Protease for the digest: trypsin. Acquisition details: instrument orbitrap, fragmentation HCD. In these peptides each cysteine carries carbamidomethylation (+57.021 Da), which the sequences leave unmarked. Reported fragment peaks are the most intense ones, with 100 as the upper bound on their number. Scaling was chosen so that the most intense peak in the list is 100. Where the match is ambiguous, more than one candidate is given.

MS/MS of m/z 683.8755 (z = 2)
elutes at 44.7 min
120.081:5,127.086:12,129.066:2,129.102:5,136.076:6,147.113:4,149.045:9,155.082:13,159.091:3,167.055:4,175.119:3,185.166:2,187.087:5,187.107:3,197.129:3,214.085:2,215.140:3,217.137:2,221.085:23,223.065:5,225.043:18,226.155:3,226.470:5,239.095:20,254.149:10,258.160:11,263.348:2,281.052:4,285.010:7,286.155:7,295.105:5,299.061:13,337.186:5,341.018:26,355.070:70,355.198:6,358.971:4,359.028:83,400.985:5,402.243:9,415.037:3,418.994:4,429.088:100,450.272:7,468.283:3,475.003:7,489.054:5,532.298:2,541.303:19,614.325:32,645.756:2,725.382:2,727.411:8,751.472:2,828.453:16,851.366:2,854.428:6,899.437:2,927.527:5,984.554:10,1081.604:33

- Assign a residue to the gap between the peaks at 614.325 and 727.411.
  The residue matching the gap of 113.086 is leucine or isoleucine (L/I), residue mass 113.084.

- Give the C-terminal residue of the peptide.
  Arginine, written R.

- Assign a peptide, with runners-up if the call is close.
  VWPGVTIPDGGIR (prob. 0.99)

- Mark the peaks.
  imm W: 159.091
y1: 175.119
PGV internal: 254.149
a2: 258.160
b2: 286.155
PGVT internal: 355.198
y4: 402.243
PGVTI internal: 468.283
y11-H2O++: 532.298
y11++: 541.303
y6: 614.325
y7: 727.411
y8: 828.453
y9: 927.527
y10: 984.554
y11: 1081.604